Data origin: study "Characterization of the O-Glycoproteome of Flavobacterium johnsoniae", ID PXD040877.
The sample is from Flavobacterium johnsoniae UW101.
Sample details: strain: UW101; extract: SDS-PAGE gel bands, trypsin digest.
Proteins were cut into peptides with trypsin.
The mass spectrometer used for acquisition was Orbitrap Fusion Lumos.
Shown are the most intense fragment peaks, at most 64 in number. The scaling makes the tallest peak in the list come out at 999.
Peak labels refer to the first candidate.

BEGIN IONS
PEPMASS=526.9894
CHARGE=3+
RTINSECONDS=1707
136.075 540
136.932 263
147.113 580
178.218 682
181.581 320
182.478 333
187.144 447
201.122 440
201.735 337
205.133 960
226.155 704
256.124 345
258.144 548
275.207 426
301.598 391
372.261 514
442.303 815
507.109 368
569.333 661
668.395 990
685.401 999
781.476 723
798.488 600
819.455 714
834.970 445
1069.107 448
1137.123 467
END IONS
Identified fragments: 147.113 = y1 +K; 275.207 = y2 +K; 372.261 = y3 +P; 685.401 = y6 +NQA; 798.488 = y7 +I; 569.333 = y10 2+ +PEI; 442.303 = b4; 668.395 = b6 +PE; 781.476 = b7 +I; 226.155 = internal PK
Proposed peptide: KTIVPEIINQAPKK (confidence 0.99)
PTMs: none
Mass error: -2.6 ppm
Bond coverage: 7 of 13
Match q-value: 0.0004
Protein match: Outer membrane protein beta-barrel domain-containing protein (Fjoh_2498, A5FGZ4)
Protein positions: 261-274
Order not fixed by the main ion series: K1-V4, P5-E6, N9-A11